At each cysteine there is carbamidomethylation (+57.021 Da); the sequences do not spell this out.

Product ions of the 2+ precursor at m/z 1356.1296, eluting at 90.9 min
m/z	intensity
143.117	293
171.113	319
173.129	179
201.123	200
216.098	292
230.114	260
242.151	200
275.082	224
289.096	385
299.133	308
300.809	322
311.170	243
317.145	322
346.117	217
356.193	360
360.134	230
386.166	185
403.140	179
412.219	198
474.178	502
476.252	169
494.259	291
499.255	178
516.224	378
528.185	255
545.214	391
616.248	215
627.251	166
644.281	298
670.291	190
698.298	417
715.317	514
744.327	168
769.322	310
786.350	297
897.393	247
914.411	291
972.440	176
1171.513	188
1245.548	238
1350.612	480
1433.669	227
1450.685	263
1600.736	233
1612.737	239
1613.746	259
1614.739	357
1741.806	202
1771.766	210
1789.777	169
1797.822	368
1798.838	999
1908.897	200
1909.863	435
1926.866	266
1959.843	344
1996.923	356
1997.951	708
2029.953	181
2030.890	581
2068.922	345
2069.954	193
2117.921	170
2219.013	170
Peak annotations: y4 = 494.259, y14 = 1350.612, y16 = 1612.737, y18 = 1797.822, y20 = 1996.923, b2 = 171.113, b3 = 242.151, b4 = 356.193, b5 = 516.224, b6 = 644.281, b7 = 715.317, b8 = 786.350, b9 = 914.411, b21 = 2029.953, y4-H2O = 476.252, y19-NH3 = 1908.897, b6-NH3 = 627.251, b7-NH3 = 698.298, b8-NH3 = 769.322, b9-NH3 = 897.393, b12-NH3 = 1245.548, a2 = 143.117, int SGA = 216.098, int AAS = 230.114, int STQ-H2O = 299.133, int STQ = 317.145, int ANC = 346.117, int CQA = 360.134, int NCQ = 403.140, int ANCQ = 474.178, y16 isotope = 1613.746, y16 2nd isotope = 1614.739
Likeliest peptide: AVANCQAAQGQYVHTGSSGAASTQSLF [90%]
Formula: C113H175N35O41S | Calculated mass: 2710.2405 Da | Precursor mass error: +1.5 ppm | Intensity explained: 51% | Cleavages seen: 12 of 26 | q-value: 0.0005 | Protein: Fructose-bisphosphate aldolase B (Aldob, P00884) | Measured neutral mass: 2710.245 Da | Termini: one end was not made by the enzyme

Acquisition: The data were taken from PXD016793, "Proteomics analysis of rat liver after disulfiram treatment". Biological source: Rattus norvegicus. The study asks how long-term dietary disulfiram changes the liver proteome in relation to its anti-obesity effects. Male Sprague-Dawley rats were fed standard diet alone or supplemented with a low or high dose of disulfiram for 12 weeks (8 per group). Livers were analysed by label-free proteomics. Experimental condition: strain: Sprague-Dawley; material: liver; treatment: disulfiram; dose: 100 mg/kg body weight; medium: standard diet; time: 12 weeks. Protease for the digest: trypsin. Fragmentation by HCD; spectra measured on Q Exactive.